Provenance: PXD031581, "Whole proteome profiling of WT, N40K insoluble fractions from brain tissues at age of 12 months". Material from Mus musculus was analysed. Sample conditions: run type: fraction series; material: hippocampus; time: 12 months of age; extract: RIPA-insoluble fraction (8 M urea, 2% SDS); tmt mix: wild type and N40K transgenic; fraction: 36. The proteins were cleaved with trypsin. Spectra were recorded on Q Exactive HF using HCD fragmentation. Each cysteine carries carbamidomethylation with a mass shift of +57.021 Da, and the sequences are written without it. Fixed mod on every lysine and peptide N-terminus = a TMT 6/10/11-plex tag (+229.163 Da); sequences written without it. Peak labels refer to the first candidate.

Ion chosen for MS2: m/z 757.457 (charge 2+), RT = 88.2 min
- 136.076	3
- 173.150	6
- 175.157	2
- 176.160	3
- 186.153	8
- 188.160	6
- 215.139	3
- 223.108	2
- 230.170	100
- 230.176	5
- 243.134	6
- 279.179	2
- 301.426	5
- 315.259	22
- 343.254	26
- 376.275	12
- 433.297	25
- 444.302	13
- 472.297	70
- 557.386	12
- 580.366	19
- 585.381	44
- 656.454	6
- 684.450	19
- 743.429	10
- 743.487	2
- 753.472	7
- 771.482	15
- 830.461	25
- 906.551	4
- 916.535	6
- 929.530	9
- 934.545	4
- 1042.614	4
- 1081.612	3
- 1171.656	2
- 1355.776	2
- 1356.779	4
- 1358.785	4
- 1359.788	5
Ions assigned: 136.076 -> Imm-Y; 215.139 -> internal-EL-CO; 230.170 -> cleaved tag; 243.134 -> internal-EL; 315.259 -> a1; 343.254 -> b1; 376.275 -> y1; 433.297 -> y2; 444.302 -> a2; 472.297 -> b2; 557.386 -> a3; 580.366 -> y3; 585.381 -> b3; 656.454 -> a4; 684.450 -> b4; 743.429 -> y4; 743.487 -> a5; 753.472 -> b5-H2O; 771.482 -> b5; 830.461 -> y5; 906.551 -> a6; 916.535 -> b6-H2O; 929.530 -> y6; 934.545 -> b6; 1042.614 -> y7; 1081.612 -> b7; 1171.656 -> y8
Likeliest peptide: LELVSYFGK (prob. 99%)
Mods: only the fixed ones | Matched intensity: 89% | Backbone bonds with an ion: 8 of 8 | Protein: 2',3'-cyclic-nucleotide 3'-phosphodiesterase (Cnp, P16330) | Organism: Mus musculus | Neutral mass: 1512.899 Da